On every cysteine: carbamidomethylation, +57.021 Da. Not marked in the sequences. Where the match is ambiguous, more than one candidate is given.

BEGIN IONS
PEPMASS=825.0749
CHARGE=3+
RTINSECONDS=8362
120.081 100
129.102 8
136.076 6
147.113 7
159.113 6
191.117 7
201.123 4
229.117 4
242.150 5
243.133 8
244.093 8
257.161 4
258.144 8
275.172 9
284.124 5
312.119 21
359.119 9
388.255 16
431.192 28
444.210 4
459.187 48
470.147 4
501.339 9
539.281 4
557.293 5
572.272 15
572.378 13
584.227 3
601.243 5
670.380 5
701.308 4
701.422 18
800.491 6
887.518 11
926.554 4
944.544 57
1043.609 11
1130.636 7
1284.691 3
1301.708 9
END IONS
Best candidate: (pyro)-QEAFLENEDLGNSVGSVEALLQK, probability 0.99
Theoretical neutral mass: 2472.2020 Da
Error: +0.3 ppm
Cleavages seen: 16 of 22
Source protein: Spectrin alpha chain, erythrocytic 1 (Spta1, P08032)
Protein positions: 493-515
Organism: Mus musculus
Measured neutral mass: 2472.203 Da
Order taken from the database: Q1-A3, N7-L10, G11-N12
Labelled peaks:
120.081,imm F
129.102,y1-H2O
147.113,y1
201.123,internal-DL-CO
229.117,internal-DL
242.150,internal-LQ
243.133,internal-LE
244.093,internal-EN
257.161,y2-H2O
258.144,y2-NH3
275.172,y2
284.124,a3
312.119,b3
359.119,internal-NED
388.255,y3
431.192,a4
459.187,b4
501.339,y4
572.272,b5
572.378,y5
701.308,b6
701.422,y6
800.491,y7
887.518,y8
944.544,y9
1043.609,y10
1130.636,y11
1284.691,y13-NH3
1301.708,y13

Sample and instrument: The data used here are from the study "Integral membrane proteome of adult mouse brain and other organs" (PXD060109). Sample species: Mus musculus. Conditions of this sample: genotype: wild type; material: spleen; extract: integral membrane fraction (carbonate-extracted); time: adult. Digested with trypsin.